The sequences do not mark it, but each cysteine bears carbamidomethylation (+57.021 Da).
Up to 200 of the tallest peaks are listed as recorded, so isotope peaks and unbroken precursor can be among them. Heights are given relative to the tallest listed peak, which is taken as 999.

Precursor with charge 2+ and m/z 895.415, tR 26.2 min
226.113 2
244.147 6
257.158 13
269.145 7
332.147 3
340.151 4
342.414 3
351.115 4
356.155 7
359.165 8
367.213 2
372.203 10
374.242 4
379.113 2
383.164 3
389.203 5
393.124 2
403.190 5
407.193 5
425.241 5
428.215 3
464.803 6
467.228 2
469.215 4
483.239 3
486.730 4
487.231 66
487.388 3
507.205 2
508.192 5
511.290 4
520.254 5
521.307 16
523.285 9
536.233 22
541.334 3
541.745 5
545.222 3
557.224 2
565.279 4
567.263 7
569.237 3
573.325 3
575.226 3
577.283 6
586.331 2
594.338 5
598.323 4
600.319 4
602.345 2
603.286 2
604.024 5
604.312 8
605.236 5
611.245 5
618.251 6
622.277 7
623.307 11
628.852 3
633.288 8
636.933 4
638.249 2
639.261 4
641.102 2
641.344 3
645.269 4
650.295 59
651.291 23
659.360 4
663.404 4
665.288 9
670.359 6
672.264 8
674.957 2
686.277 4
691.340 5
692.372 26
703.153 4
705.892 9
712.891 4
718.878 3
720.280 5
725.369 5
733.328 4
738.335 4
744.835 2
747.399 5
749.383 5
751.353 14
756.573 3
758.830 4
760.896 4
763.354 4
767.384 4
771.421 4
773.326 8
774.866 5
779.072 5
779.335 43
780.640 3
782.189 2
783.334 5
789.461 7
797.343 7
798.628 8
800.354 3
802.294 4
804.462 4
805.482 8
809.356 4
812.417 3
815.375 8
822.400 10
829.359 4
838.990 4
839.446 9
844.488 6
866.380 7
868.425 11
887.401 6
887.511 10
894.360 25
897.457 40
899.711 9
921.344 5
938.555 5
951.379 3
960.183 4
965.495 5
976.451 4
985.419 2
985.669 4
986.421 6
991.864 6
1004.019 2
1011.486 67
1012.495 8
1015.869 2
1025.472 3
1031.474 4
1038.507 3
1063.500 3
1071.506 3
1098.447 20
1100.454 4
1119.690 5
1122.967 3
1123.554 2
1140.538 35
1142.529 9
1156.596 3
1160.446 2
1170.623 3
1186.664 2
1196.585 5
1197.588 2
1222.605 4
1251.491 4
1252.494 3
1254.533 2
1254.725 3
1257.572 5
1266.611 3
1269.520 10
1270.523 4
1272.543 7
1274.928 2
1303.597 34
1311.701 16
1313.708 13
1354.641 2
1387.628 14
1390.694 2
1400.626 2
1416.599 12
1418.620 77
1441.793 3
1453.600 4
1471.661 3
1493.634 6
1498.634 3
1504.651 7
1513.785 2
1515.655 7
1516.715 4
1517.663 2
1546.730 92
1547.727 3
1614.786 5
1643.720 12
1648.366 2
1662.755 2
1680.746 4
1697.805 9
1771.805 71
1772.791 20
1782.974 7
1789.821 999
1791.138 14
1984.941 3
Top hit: GWKDYEN(+0.98)GFGNFVQK
Confidence: 45%
Alternative assignments: none of these (55%)
Measured neutral mass: 1788.815 Da
Fragment assignments:
- precursor, 1789.821
- y13, 1546.730
- y12, 1418.620
- y9, 1011.486
- b4, 487.231
- b5, 650.295
- b6, 779.335
- y10, 1140.538
- y11, 1303.597
- y6, 692.372
- int KDYE, 536.233
- b9, 1098.447
- y4, 521.307
- b12, 1416.599
- b14, 1643.720
- b11, 1269.520
- y7-NH3, 822.400
- b3, 372.203
- y7, 839.446
- y9 isotope, 1012.495
- b13, 1515.655
- int KDY, 407.193
- b11 isotope, 1270.523
- b11-H2O, 1251.491
- y3, 374.242
- b4-H2O, 469.215
- y13 isotope, 1547.727
- b10-H2O 2+, 569.237
- b8, 951.379
- b13-NH3, 1498.634
- b11-H2O isotope, 1252.494
- y12-H2O, 1400.626

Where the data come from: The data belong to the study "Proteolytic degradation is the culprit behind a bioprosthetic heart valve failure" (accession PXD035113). Origin (species): Homo sapiens. Leaflet tissue homogenised in T-PER with protease inhibitors, acetone precipitation, urea, DTT/iodoacetamide, trypsin digestion, C18 ZipTip desalting; nanoUHPLC C18 (Bruker Fifteen column), timsTOF Pro DDA-PASEF, positive mode. The protease here was trypsin.